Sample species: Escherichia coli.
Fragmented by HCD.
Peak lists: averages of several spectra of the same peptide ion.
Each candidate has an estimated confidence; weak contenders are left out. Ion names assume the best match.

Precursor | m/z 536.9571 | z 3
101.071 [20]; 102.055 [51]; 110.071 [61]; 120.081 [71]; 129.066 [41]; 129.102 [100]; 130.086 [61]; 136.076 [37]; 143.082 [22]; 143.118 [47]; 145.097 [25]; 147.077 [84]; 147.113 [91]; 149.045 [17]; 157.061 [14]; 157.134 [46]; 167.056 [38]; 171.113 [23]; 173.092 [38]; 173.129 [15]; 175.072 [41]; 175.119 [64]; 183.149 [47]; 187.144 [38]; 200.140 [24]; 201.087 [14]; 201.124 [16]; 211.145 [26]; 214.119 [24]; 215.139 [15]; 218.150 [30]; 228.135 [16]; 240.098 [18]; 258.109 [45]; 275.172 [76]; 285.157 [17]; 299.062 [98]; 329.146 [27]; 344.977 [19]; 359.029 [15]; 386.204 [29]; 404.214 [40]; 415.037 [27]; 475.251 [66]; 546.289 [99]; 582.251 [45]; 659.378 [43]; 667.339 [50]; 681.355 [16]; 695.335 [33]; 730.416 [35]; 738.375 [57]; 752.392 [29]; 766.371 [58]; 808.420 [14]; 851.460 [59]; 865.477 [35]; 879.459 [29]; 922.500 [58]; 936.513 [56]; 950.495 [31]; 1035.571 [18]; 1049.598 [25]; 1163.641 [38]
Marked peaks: y1 = 147.113, y2 = 218.150, y3 = 275.172, y7 = 681.355, y8 = 752.392, y9 = 865.477, y10 = 936.513, y11 = 1049.598, y12 = 1163.641, b2 = 175.072, y1-H2O = 129.102, y1-NH3 = 130.086, y2-H2O = 200.140, y2-NH3 = 201.124, b2-H2O = 157.061, b3-H2O = 258.109, b4-H2O = 329.146, a2 = 147.077, int. AVN = 285.157, int. TAVN = 386.204
Possible peptides:
  SSTAVNLALALAAEGAK plus a sodium ion in place of a proton (+21.982 Da), site not determined - 99%
From protein: Iron-sulfur cluster carrier protein (mrp, P0AF08)
Protein positions: 122-138